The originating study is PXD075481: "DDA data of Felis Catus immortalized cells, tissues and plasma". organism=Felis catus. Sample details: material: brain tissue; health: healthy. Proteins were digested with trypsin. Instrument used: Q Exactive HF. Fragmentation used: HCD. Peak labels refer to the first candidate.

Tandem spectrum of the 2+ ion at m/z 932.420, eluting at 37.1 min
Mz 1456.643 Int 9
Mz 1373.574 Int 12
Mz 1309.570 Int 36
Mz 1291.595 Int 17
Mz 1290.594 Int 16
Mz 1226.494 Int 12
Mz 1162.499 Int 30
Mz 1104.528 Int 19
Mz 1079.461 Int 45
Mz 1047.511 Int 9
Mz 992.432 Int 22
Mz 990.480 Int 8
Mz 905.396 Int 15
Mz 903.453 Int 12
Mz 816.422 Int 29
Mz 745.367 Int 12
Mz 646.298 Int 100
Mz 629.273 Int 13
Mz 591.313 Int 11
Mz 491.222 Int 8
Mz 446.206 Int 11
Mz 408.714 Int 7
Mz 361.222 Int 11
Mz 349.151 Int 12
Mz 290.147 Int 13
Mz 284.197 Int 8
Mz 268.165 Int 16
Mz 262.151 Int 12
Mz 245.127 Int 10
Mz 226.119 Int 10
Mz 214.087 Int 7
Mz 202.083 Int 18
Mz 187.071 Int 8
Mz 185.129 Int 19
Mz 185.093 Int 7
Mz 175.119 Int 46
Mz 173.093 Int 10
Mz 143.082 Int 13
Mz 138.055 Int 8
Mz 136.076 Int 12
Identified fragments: 143.082 is b2; 175.119 is y1; 202.083 is int(SN); 290.147 is y2; 349.151 is int(SNF); 491.222 is b5; 629.273 is y5-NH3; 646.298 is y5; 745.367 is y6; 905.396 is y7; 992.432 is y8; 1079.461 is y9; 1162.499 is y10-CH4SO; 1226.494 is y10; 1309.570 is y11-CH4SO; 1373.574 is y11; 1456.643 is y12-CH4SO
Proposed peptides:
1) AASNFFM[+15.9949]SSC[+57.0215]VPC[+57.0215]VDR - 90%
Modifications: oxidation on M7, carbamidomethylation on C10 and carbamidomethylation on C13; Theoretical neutral mass: 1862.7750 Da; Intensity explained: 60%; Cleavages seen: 10 of 15; Residues the ladder does not order: S3-F5, P12-V14
Looks chimeric with: ATLSSPSGPDLM[+15.9949]SELGEGGSSPQTEVSR (3+), giving 173.093 is b2; 262.151 is y2; 361.222 is y3; 591.313 is y5; 816.422 is y7; 903.453 is y8; 990.480 is y9; 1047.511 is y10; 1104.528 is y11; 1290.594 is y13